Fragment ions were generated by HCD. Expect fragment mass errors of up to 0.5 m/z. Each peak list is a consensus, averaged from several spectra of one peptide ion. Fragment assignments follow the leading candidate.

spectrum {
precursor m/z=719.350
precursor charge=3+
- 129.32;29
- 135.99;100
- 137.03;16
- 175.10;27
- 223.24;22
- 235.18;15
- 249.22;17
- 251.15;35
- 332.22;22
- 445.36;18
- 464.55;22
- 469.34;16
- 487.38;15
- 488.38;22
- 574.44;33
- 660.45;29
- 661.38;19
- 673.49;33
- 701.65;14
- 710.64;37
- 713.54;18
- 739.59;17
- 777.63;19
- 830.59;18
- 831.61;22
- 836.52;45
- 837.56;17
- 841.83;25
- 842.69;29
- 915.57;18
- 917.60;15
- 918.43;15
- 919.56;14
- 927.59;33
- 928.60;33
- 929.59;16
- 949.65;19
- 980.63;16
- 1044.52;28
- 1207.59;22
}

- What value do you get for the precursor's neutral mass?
  2155.028 Da, calculated as (m/z − 1.00728) × 3.

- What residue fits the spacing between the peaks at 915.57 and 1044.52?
  Between the peaks lies a gap of 128.95, matching glutamate (E), for which the residue mass is 129.04.

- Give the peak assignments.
  332.22 [y3]; 445.36 [y4]; 574.44 [y5]; 673.49 [y6]; 836.52 [y7]; 949.65 [y8]; 251.15 [b2]; 469.34 [b4]; 235.18 [b4^2]; 915.57 [b8]; 1044.52 [b9]; 1207.59 [b10]; 223.24 [a2 or y4^2]; 135.99 [Imm-Y]; 837.56 [y7+i]

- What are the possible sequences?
  IHM[+15.9949]APFSDEYLYVEIANK
Confidence: confident, 99%